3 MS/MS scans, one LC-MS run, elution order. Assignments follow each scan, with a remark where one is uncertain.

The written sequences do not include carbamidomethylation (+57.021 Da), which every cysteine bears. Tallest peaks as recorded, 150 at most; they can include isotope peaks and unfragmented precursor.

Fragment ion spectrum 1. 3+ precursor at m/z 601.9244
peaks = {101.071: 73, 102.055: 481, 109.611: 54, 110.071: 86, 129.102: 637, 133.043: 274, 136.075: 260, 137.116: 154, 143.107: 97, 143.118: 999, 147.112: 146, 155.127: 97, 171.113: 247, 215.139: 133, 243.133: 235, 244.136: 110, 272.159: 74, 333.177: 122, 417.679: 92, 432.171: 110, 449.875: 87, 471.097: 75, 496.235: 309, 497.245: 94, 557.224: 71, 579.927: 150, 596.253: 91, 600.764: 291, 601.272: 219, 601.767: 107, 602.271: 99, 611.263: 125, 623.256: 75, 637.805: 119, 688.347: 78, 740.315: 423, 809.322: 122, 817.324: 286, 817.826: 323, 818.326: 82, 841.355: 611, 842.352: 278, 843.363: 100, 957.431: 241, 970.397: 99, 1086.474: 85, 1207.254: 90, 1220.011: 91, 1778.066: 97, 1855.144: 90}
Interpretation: GIKTCNCETEDYGEK
Estimated probability: 99%
Formula: C72H114N20O30S2; Backbone bonds with an ion: 8 of 14
Fragment matches:
| m/z | ion |
|---|---|
| 147.112 | y1 |
| 333.177 | y3 |
| 496.235 | y4 |
| 611.263 | y5 |
| 740.315 | y6 |
| 841.355 | y7 |
| 970.397 | y8 |
| 817.324 | y13++ |
| 171.113 | b2 |
| 417.679 | b7++ |
| 129.102 | y1-H2O |
| 143.118 | a2 |
| 596.253 | parent-NH3+++ |
| 102.055 | Imm-E |
| 133.043 | Imm-C(cam) |
| 136.075 | Imm-Y |
| 817.826 | y13++ M+1 |
| 818.326 | y13++ M+2 |
| 842.352 | y7 M+1 |

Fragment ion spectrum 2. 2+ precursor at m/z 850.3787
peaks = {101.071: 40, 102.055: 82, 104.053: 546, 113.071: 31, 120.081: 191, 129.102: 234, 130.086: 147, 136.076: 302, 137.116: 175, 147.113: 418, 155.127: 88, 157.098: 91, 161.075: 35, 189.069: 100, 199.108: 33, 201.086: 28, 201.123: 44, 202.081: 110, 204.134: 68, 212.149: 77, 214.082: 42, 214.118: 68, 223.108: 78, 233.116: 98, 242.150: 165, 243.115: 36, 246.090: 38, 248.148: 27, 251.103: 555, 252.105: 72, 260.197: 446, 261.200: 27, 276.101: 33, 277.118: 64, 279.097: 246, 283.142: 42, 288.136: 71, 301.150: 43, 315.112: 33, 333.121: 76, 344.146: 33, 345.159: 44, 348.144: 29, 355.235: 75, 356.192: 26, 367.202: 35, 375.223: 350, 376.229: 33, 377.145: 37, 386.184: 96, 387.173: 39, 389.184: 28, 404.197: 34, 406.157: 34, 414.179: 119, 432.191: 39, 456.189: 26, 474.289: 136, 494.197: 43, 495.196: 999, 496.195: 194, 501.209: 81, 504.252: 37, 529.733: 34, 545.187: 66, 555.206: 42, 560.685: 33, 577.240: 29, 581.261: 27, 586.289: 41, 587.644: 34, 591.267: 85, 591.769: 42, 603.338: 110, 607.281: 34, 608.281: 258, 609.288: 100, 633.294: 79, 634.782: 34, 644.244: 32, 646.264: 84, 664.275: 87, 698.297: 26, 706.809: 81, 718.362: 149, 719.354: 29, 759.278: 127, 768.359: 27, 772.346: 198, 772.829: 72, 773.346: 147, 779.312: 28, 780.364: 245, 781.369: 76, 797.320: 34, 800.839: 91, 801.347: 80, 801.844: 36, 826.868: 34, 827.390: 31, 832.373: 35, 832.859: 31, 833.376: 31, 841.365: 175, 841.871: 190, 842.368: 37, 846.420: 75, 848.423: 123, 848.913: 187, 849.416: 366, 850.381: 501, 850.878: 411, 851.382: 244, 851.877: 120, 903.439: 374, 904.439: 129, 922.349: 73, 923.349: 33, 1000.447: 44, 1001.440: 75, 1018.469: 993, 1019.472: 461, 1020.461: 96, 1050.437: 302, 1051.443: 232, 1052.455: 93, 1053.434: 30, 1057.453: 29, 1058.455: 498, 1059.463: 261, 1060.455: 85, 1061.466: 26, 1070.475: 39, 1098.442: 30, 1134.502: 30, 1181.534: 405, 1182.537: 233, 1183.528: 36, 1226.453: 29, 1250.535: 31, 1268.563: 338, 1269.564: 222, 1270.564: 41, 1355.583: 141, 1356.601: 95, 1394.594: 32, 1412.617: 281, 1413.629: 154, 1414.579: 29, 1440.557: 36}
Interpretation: VGMGSSYN(deam)GQDEVDIK
Estimated probability: 99%
Formula: C70H110N18O29S; Backbone bonds with an ion: 15 of 15
Fragment matches:
| m/z | ion |
|---|---|
| 147.113 | y1 |
| 260.197 | y2 |
| 375.223 | y3 |
| 474.289 | y4 |
| 603.338 | y5 |
| 718.362 | y6 |
| 846.420 | y7 |
| 903.439 | y8 |
| 1018.469 | y9 |
| 1181.534 | y10 |
| 591.267 | y10++ |
| 1268.563 | y11 |
| 634.782 | y11++ |
| 1355.583 | y12 |
| 1412.617 | y13 |
| 706.809 | y13++ |
| 800.839 | y15++ |
| 157.098 | b2 |
| 288.136 | b3 |
| 345.159 | b4 |
| 432.191 | b5 |
| 797.320 | b8 |
| 1226.453 | b12 |
| 1440.557 | b14 |
| 130.086 | y1-NH3 |
| 1000.447 | y9-H2O |
| 1001.440 | y9-NH3 |
| 1250.535 | y11-H2O |
| 1394.594 | y13-H2O |
| 698.297 | y13-NH3++ |
| 414.179 | b5-H2O |
| 501.209 | b6-H2O |
| 664.275 | b7-H2O |
| 779.312 | b8-H2O |
| 129.102 | a2 |
| 404.197 | a5 |
| 841.365 | parent-H2O++ |
| 850.381 | parent++ |
| 161.075 | int(GM-CO) |
| 189.069 | int(GM) |
| 223.108 | int(SY-CO) |
| 246.090 | int(GMG) |
| 251.103 | int(SY) |
| 276.101 | int(MGS) |
| 279.097 | int(YN(deam)) |
| 333.121 | int(GMGS) |
| 344.146 | int(DEV) |
| 101.071 | Imm-Q |
| 102.055 | Imm-E |
| 104.053 | Imm-M |
| 136.076 | Imm-Y |
| 252.105 | int(SY) M+1 |
| 261.200 | y2 M+1 |
| 376.229 | y3 M+1 |
| 591.769 | y10++ M+1 |
| 801.347 | y15++ M+1 |
| 801.844 | y15++ M+2 |
| 841.871 | parent-H2O++ M+1 |
| 842.368 | parent-H2O++ M+2 |
| 850.878 | parent++ M+1 |
| 851.382 | parent++ M+2 |
| 851.877 | parent++ M+3 |
| 904.439 | y8 M+1 |
| 1019.472 | y9 M+1 |
| 1182.537 | y10 M+1 |
| 1269.564 | y11 M+1 |
| 1270.564 | y11 M+2 |
| 1413.629 | y13 M+1 |

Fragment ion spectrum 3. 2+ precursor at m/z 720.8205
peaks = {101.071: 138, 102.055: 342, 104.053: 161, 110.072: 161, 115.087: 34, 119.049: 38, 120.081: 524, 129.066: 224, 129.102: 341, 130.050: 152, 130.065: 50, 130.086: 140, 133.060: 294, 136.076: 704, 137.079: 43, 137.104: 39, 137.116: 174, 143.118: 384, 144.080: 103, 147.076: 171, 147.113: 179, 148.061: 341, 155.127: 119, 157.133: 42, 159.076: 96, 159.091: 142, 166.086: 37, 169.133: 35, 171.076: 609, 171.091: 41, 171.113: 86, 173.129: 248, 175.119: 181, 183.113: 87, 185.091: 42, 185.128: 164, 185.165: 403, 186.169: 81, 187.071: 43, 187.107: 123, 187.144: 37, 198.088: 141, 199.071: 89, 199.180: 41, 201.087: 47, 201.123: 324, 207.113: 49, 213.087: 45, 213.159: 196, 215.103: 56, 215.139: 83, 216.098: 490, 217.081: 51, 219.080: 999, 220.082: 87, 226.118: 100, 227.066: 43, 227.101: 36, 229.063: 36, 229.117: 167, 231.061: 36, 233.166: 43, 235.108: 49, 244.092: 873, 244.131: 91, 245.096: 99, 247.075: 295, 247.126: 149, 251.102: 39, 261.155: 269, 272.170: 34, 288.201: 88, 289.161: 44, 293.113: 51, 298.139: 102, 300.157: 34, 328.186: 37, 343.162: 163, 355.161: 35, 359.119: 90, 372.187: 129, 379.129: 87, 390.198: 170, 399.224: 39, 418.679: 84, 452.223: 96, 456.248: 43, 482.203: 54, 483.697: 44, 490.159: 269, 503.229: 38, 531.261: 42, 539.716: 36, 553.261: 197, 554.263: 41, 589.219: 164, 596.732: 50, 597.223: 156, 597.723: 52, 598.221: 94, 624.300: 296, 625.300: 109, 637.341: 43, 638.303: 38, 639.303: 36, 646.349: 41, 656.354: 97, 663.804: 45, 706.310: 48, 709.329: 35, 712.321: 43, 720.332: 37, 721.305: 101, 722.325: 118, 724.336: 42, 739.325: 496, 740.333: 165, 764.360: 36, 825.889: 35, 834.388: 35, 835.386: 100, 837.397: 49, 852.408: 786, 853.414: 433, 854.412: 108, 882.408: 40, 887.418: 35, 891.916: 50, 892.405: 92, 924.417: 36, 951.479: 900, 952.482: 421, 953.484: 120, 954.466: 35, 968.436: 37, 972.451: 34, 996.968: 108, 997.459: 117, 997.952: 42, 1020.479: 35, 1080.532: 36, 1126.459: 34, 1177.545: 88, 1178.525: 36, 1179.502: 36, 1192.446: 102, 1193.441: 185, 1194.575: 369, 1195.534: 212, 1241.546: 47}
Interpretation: DMN(deam)QVLDAYENK
Estimated probability: 60%
Other contenders: DMNQ(deam)VLDAYENK 40%
The doubt is over which residue is modified.
Fragment matches (first sequence):
| m/z | ion |
|---|---|
| 147.113 | y1 |
| 261.155 | y2 |
| 390.198 | y3 |
| 553.261 | y4 |
| 624.300 | y5 |
| 739.325 | y6 |
| 852.408 | y7 |
| 951.479 | y8 |
| 1194.575 | y10 |
| 247.075 | b2 |
| 490.159 | b4 |
| 129.102 | y1-H2O |
| 130.086 | y1-NH3 |
| 244.131 | y2-NH3 |
| 372.187 | y3-H2O |
| 835.386 | y7-NH3 |
| 531.261 | y9-H2O++ |
| 1177.545 | y10-NH3 |
| 229.063 | b2-H2O |
| 219.080 | a2 |
| 300.157 | int(LDA) |
| 328.186 | int(VLD) |
| 343.162 | int(N(deam)QV) |
| 399.224 | int(VLDA) |
| 456.248 | int(N(deam)QVL) |
| 101.071 | Imm-Q |
| 102.055 | Imm-E |
| 104.053 | Imm-M |
| 136.076 | Imm-Y |
| 137.079 | Imm-Y M+1 |
| 220.082 | a2 M+1 |
| 554.263 | y4 M+1 |
| 625.300 | y5 M+1 |
| 740.333 | y6 M+1 |
| 853.414 | y7 M+1 |
| 854.412 | y7 M+2 |
| 952.482 | y8 M+1 |
| 953.484 | y8 M+2 |

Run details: The biological source of the sample is Homo sapiens. Recorded for this sample: material: prostate tissue (FFPE); method: Super-SILAC spike-in, Q Exactive; extract: whole cell protein extract, FASP, SAX fractionated. Digest: trypsin. Fragmentation by HCD.